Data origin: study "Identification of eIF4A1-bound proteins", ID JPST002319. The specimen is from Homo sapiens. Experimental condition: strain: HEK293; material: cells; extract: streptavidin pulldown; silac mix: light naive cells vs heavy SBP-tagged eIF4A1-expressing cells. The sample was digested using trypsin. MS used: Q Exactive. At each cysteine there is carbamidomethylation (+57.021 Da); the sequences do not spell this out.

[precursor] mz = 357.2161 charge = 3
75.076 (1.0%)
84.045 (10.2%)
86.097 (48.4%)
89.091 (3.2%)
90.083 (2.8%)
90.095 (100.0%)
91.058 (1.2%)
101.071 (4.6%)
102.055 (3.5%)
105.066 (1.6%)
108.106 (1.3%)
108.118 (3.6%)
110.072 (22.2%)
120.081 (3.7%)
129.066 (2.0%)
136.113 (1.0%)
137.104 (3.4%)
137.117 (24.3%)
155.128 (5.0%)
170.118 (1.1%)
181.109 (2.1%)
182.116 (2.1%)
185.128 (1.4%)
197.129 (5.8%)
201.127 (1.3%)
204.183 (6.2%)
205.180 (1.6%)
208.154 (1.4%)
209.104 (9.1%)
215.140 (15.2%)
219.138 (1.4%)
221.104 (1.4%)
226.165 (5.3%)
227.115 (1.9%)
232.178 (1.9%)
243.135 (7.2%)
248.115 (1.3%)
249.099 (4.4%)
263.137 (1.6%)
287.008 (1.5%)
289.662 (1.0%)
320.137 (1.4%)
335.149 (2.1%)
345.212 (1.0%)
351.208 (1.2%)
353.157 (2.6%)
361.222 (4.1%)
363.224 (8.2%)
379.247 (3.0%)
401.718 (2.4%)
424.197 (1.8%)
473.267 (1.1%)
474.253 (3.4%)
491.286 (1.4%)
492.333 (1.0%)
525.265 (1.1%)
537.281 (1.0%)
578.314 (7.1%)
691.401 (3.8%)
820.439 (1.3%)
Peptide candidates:
- K(+8.01)IEISQHAK(+8.01): 0.99
Elemental formula: C34[13C]12H80N10[15N]4O14 | Calculated monoisotopic mass: 1068.6262 Da | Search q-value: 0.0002 | Protein: Large ribosomal subunit protein eL43 (RPL37A, P61513) | Location: 28-36 | Species: Homo sapiens | Precursor neutral mass: 1068.626 Da | Order not fixed by the main ion series: K1-I2
Fragment ions:
imm(E-H2O): 84.045
imm(L/I): 86.097
imm(Q): 101.071
imm(E): 102.055
imm(H): 110.072
y1-H2O: 137.117
y1: 155.128
y3^2: 182.116
y2-H2O: 208.154
y2: 226.165
y5^2: 289.662
int. SQH-H2O: 335.149
b6-H2O^2: 345.212
int. SQH: 353.157
y3: 363.224
b3: 379.247
y7-H2O^2: 401.718
int. SQHA: 424.197
y4-NH3: 474.253
y4: 491.286
b4: 492.333
y5: 578.314
y6: 691.401
y7: 820.439